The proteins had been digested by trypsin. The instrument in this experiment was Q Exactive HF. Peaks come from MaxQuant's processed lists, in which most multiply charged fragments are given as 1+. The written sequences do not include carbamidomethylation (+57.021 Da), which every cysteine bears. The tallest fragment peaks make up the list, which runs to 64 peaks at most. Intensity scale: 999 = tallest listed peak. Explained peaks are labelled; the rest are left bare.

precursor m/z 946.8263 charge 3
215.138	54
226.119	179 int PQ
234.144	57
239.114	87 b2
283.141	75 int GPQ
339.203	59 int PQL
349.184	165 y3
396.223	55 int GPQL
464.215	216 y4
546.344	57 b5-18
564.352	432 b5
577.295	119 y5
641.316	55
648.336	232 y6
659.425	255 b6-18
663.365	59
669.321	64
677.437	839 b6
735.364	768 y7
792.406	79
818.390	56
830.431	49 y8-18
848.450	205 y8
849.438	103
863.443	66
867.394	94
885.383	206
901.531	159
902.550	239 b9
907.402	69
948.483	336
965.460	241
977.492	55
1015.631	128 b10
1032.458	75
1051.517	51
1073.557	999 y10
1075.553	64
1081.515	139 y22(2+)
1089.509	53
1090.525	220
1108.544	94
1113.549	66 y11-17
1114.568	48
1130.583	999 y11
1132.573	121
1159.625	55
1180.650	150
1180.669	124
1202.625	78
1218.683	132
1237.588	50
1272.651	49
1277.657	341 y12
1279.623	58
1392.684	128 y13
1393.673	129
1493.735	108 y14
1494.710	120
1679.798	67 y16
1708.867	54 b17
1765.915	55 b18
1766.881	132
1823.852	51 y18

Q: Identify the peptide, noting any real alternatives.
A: HTVLLLPGALGSGETDFGPQLSALDSSR
Match confidence: confident

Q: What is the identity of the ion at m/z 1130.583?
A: mz=1130.583; ion=y11; description=the last 11 residues (GPQLSALDSSR), charge 1+